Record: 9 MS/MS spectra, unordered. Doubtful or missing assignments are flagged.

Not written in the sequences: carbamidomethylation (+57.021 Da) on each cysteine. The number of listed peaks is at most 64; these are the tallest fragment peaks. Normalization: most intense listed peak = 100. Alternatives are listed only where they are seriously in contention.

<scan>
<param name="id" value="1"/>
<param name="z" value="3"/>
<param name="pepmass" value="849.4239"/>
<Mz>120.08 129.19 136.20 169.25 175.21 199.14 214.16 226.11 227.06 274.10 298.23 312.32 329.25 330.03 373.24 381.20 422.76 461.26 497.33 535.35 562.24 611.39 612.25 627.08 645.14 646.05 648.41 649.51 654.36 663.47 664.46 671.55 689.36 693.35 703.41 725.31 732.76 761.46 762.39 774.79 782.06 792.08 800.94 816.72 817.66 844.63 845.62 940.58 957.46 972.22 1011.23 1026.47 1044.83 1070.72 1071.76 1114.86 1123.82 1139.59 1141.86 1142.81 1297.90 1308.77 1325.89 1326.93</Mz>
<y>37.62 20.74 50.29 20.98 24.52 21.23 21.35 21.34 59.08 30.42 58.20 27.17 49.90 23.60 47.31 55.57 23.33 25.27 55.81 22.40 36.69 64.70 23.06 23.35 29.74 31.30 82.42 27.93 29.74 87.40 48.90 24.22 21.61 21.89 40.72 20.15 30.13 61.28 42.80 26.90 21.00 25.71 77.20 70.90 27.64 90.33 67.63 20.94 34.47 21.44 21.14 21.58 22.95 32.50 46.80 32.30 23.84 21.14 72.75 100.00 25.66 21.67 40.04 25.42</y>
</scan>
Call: RPLPALPVPEAPSPS(+79.97)PVPS(+79.97)PAPGR
P(correct): 95%
Next best: nothing close
What each peak is:
a1 129.19
y1 175.21
y2-H2O 214.16
a2 226.11
y3-NH3 312.32
y3 329.25
b7++ 373.24
y7++ 381.20
b8++ 422.76
y5 497.33
b5 535.35
b6 648.41
b6 isotope 649.51
y13-H3PO4++ or b13-H2O++ 654.36
b13++ or y7-H3PO4 663.47
y13++ 703.41
y7 761.46
prec-H3PO4+++ 816.72
b8 or b17-H3PO4++ 844.63
y9-NH3 940.58
y9 957.46
y10-H3PO4 1026.47
b10 1070.72
b11 1141.86
y12 or b13-NH3 1308.77
b13 1325.89
b13 isotope 1326.93

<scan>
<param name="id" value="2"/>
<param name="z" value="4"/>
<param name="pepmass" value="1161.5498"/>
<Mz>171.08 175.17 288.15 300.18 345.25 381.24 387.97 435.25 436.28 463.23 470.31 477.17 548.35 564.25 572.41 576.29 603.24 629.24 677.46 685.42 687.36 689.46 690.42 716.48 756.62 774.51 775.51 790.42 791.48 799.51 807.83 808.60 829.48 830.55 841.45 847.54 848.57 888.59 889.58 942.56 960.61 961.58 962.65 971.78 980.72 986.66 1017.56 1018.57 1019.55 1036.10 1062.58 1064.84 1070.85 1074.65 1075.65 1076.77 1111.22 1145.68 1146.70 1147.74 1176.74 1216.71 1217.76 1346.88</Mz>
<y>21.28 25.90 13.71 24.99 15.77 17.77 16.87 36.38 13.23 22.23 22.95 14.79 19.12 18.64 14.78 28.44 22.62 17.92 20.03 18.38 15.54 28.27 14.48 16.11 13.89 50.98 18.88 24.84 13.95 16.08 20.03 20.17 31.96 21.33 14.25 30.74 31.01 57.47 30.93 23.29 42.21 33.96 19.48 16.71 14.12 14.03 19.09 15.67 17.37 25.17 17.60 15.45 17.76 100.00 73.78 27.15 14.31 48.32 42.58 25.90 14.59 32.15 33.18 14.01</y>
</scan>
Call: AVEYLLTGIPGS(+79.97)PEPEHGSVQESQVSEQPATEAAGENPLEFLR
P(correct): 55%
Next best: AVEYLLTGIPGSPEPEHGSVQESQVS(+79.97)EQPATEAAGENPLEFLR, probability 15%; AVEYLLTGIPGSPEPEHGS(+79.97)VQESQVSEQPATEAAGENPLEFLR, probability 10%; AVEYLLTGIPGSPEPEHGSVQES(+79.97)QVSEQPATEAAGENPLEFLR, probability 10%
These differ only in where the modification sits.
What each peak is (best match):
b2 171.08
y1 175.17
y2 288.15
b3 300.18
y6++ 387.97
y3 435.25
y3 isotope 436.28
b4 463.23
a5 548.35
y4 564.25
b5 576.29
y5 677.46
b6 689.46
b6 isotope 690.42
y6 774.51
y6 isotope 775.51
b7 790.42
b7 isotope 791.48
b8-H2O 829.48
b8-H2O isotope 830.55
b8 847.54
y7 888.59
y7 isotope 889.58
b9-H2O 942.56
b9 960.61
y8 1017.56
y8 isotope 1018.57
y9 1074.65
y9 isotope 1075.65
y10 1145.68
y10 isotope 1146.70
y11 1216.71

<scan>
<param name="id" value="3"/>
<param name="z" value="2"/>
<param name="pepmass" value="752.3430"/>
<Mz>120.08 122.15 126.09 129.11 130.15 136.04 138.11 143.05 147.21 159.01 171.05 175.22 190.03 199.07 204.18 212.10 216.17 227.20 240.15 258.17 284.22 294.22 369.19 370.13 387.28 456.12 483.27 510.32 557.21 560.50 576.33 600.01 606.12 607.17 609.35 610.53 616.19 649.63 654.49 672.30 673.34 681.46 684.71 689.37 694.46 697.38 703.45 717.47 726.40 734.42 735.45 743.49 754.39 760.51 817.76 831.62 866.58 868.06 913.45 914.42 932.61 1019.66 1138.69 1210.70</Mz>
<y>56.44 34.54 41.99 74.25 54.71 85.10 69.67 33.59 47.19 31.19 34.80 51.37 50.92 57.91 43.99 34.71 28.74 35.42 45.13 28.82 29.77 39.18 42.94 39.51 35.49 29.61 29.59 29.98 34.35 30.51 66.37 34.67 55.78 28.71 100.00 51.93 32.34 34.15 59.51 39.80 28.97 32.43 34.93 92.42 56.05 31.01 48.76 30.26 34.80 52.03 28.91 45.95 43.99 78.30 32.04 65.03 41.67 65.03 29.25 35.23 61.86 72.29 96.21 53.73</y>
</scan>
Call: S(+79.97)TSESTAALGCLVK
P(correct): 35%
Next best: STS(+79.97)ESTAALGCLVK, probability 35%; ST(+79.97)SESTAALGCLVK, probability 15%; STSES(+79.97)TAALGCLVK, probability 10%
These differ only in where the modification sits.
What each peak is (best match):
y1 147.21
b3-H3PO4 258.17
b4-H3PO4 387.28
y10++ 510.32
y5 576.33
y6 689.37
prec-H3PO4++ 703.45
b8-H3PO4 717.47
prec-H2O++ 743.49
y7 760.51
y8 831.62
y9 932.61
y10 1019.66

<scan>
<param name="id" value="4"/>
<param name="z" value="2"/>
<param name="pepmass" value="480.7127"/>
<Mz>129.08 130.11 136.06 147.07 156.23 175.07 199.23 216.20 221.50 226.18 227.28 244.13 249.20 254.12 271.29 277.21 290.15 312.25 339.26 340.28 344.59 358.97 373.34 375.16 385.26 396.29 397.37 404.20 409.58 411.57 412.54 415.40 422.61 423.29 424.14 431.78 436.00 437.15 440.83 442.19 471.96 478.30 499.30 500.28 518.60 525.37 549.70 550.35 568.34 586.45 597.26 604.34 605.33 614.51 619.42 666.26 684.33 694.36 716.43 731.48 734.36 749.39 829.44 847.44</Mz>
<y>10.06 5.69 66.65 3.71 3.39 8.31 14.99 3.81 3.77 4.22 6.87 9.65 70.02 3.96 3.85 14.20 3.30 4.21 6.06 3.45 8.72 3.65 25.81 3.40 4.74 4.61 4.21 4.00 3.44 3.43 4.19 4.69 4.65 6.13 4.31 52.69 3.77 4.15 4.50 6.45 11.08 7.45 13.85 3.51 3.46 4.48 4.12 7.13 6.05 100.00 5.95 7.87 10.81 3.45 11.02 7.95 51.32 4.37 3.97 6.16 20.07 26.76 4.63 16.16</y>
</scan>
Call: LYSGS(+79.97)PTR
P(correct): 95%
Next best: nothing close
What each peak is:
imm. Y 136.06
y1 175.07
a2 249.20
b2 277.21
y3 373.34
prec-H3PO4++ 431.78
y4-H3PO4 442.19
prec-H2O++ 471.96
y5-H3PO4 499.30
y5-H3PO4 isotope 500.28
y6-H3PO4 586.45
y5 597.26
y6-H2O 666.26
y6 684.33
y7-H3PO4 749.39
y7-H2O 829.44
y7 847.44

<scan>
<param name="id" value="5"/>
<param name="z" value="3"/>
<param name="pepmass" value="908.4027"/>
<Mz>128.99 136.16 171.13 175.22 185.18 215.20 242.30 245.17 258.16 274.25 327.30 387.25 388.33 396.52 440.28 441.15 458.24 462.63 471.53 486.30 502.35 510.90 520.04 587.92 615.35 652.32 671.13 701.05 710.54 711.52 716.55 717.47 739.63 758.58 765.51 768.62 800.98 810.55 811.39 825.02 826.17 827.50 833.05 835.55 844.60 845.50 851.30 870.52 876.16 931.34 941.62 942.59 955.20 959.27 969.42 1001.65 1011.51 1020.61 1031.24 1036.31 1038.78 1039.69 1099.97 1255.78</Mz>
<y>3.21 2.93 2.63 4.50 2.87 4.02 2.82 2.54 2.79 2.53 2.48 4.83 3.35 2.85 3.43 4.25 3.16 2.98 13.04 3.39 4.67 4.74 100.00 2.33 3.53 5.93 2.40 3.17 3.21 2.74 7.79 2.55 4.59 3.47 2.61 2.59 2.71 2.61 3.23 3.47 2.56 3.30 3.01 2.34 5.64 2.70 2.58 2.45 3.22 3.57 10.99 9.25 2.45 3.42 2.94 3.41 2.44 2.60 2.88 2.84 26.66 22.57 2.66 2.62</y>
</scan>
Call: VDENENCSSLGS(+79.97)PSEPPQTLDLVR
P(correct): 80%
Next best: VDENENCSSLGSPS(+79.97)EPPQTLDLVR, probability 10%
These differ only in where the modification sits.
What each peak is (best match):
y1 175.22
b2 215.20
y2 274.25
b4-H2O 440.28
b4 458.24
y8++ 471.53
y4 502.35
y9++ 520.04
y6 716.55
y6 isotope 717.47
y14-H3PO4++ 739.63
y7 844.60
y7 isotope 845.50
y8 941.62
y9 1038.78

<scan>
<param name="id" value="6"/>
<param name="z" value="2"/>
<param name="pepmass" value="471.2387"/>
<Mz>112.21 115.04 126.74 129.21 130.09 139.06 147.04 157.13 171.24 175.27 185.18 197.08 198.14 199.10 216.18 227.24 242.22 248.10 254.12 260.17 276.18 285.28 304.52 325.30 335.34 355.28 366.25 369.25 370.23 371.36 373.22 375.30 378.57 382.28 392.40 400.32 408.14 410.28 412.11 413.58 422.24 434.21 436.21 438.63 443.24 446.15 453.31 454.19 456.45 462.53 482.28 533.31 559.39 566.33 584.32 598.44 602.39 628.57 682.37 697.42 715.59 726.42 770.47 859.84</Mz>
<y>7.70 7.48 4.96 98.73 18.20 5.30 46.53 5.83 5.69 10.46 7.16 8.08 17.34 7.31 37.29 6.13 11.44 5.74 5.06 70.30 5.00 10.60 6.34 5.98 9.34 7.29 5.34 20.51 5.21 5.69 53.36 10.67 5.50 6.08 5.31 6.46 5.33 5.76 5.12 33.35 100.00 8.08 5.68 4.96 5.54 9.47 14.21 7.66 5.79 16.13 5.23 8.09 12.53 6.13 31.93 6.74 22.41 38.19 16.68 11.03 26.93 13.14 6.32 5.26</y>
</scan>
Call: KSES(+79.97)GLLK
P(correct): 80%
Next best: KSES(+79.97)VALK, probability 10%
More than one sequence is compatible with the scan.
What each peak is (best match):
y1-H2O 129.21
y1 147.04
b2-H2O 198.14
b2 216.18
y2-H2O 242.22
y2 260.17
b5++ 285.28
y3 373.22
prec-H3PO4++ 422.24
prec-H2O++ 462.53
b6-H3PO4 584.32
y6-H3PO4 628.57
b6 682.37
b7-H3PO4 697.42
y7-H3PO4 715.59
y6 726.42

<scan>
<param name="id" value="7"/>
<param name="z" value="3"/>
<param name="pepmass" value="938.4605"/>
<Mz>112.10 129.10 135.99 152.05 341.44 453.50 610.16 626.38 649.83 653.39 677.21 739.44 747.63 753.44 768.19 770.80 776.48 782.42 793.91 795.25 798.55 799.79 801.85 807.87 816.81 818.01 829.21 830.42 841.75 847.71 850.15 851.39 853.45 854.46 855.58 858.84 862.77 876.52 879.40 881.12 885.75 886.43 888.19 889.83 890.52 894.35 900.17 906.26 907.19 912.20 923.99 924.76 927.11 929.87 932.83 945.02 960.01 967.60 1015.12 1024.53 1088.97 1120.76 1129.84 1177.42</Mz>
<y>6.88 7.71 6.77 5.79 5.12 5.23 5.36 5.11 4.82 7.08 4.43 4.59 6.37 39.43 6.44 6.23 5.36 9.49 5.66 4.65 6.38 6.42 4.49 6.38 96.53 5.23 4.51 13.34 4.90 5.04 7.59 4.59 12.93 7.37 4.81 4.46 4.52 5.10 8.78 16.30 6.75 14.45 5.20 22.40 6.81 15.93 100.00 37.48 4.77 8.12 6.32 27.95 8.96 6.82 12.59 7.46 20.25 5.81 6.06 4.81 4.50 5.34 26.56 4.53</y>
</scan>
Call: no confident match

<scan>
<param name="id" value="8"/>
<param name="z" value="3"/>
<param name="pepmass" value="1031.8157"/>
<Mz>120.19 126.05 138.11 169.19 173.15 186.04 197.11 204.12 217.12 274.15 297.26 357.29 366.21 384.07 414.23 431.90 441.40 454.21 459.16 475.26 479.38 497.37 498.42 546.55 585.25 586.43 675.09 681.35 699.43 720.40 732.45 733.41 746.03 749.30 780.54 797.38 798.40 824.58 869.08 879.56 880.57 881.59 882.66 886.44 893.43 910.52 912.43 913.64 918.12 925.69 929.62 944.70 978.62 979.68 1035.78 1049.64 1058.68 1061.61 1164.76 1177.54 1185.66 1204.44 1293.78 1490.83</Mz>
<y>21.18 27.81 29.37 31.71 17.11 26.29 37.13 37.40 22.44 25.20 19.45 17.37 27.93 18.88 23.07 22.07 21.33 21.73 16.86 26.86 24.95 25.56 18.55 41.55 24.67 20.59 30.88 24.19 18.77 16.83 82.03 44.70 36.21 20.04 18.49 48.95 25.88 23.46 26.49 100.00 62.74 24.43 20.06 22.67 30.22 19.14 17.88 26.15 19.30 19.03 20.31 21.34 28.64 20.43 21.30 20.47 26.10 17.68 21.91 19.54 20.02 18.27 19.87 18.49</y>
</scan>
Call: no reliable match

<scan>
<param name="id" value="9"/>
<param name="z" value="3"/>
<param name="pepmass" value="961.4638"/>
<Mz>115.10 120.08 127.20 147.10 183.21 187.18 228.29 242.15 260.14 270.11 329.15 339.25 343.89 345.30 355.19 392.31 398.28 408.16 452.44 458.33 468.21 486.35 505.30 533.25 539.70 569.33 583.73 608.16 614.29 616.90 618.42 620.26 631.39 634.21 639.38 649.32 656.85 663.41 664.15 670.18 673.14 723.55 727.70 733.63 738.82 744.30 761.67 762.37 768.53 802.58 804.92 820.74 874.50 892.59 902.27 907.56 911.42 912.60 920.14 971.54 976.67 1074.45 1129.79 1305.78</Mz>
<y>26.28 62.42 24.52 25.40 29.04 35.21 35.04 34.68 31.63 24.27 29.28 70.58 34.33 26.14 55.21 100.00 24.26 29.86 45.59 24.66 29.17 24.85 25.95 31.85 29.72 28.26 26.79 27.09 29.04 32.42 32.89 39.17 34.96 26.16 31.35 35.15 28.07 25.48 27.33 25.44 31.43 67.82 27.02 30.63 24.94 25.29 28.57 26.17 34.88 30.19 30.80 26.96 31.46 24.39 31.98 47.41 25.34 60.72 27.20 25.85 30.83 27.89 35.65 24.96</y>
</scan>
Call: SATLLYDQPLQVFTGSSS(+79.97)SSDLISGTK
P(correct): 65%
Next best: SATLLYDQPLQVFTGS(+79.97)SSSSDLISGTK, probability 10%; SATLLYDQPLQVFTGSS(+79.97)SSSDLISGTK, probability 10%; SATLLYDQPLQVFTGSSSS(+79.97)SDLISGTK, probability 5%
These differ only in where the modification sits.
What each peak is (best match):
imm. F 120.08
y1 147.10
b3-H2O 242.15
b3 260.14
a4 345.30
b4-H2O 355.19
y4 392.31
a5 458.33
b5-H2O 468.21
b5 486.35
y5 505.30
y6 618.42
b6-H2O 631.39
b6 649.32
y7 733.63
b13++ 738.82
b8-H2O 874.50
b8 892.59
y9 907.56
b9-H2O 971.54
y10-H3PO4 976.67
y10 1074.45
y13 1305.78

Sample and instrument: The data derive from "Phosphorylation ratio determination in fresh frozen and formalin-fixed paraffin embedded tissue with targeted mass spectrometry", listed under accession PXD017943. Species sampled: Homo sapiens. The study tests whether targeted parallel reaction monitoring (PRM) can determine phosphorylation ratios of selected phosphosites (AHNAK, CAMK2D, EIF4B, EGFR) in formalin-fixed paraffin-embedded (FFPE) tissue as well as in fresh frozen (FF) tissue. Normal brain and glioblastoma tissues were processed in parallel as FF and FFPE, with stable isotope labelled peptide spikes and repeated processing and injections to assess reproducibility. The mass spectrometer used for acquisition was Orbitrap Fusion Lumos. Low-resolution MS/MS; allow 0.5 m/z on fragment masses.